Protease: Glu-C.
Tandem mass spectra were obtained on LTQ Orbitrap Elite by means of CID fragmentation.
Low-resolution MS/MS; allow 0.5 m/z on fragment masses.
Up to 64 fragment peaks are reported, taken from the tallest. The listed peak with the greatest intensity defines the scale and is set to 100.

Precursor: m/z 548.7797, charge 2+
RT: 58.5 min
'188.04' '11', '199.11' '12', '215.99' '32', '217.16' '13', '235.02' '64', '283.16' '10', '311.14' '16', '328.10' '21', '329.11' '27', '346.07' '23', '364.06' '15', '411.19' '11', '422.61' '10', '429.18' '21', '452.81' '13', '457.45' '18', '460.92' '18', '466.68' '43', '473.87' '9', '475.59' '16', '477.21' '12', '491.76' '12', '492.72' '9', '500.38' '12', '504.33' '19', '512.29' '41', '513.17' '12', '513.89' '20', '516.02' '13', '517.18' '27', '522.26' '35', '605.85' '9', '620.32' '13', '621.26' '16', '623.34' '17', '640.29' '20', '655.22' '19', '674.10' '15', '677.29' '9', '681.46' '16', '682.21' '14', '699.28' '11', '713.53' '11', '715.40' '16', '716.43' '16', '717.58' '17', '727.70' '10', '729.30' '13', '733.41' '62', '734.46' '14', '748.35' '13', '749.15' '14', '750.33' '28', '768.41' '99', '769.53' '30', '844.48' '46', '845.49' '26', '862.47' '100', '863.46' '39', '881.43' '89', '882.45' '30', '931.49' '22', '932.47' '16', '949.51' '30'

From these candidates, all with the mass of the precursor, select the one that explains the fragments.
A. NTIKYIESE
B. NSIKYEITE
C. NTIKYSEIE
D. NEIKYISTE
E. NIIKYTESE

The answer is NTIKYIESE, option A.

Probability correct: 0.99
Labelled peaks: 235.02 is y2 | 364.06 is y3 | 477.21 is y4 | 640.29 is y5 | 768.41 is y6 | 881.43 is y7 | 491.76 is y8++ | 215.99 is b2 | 329.11 is b3 | 620.32 is b5 | 733.41 is b6 | 862.47 is b7 | 949.51 is b8 | 346.07 is y3-H2O | 750.33 is y6-H2O | 199.11 is b2-NH3 | 311.14 is b3-H2O | 715.40 is b6-H2O | 716.43 is b6-NH3 | 844.48 is b7-H2O | 931.49 is b8-H2O | 188.04 is a2 | 734.46 is b6 iso1 | 769.53 is y6 iso1 | 845.49 is b7-H2O iso1 | 863.46 is b7 iso1 | 882.45 is y7 iso1